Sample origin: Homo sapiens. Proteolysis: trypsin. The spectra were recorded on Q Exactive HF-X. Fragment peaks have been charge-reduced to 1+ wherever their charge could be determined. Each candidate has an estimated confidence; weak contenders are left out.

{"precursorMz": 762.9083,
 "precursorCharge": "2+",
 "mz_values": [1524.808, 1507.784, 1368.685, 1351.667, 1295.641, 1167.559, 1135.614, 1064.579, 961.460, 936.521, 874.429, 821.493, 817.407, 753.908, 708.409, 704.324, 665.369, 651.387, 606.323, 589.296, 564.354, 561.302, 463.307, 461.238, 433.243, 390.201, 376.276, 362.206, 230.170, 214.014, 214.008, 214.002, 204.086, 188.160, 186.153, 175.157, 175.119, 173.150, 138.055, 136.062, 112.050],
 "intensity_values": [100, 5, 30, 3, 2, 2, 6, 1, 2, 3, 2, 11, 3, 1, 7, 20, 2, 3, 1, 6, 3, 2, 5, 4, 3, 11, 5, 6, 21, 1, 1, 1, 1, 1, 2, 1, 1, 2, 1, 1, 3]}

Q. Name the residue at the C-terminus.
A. K (lysine).

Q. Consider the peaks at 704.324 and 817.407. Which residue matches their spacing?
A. gap=113.083; residue=leucine or isoleucine (L/I); residue mass=113.084

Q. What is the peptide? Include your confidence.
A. (tmt)-C(cam)AQDLGSTSK(tmt) (confidence 0.99)

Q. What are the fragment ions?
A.
230.170 → cleaved tag
362.206 → a1
376.276 → y1
390.201 → b1
433.243 → a2
461.238 → b2
463.307 → y2
561.302 → a3
564.354 → y3
589.296 → b3
651.387 → y4
704.324 → b4
708.409 → y5
753.908 → parent-H2O²⁺
817.407 → b5
821.493 → y6
874.429 → b6
936.521 → y7
961.460 → b7
1064.579 → y8
1135.614 → y9
1524.808 → parent

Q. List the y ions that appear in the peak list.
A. y1, y2, y3, y4, y5, y6, y7, y8 and y9.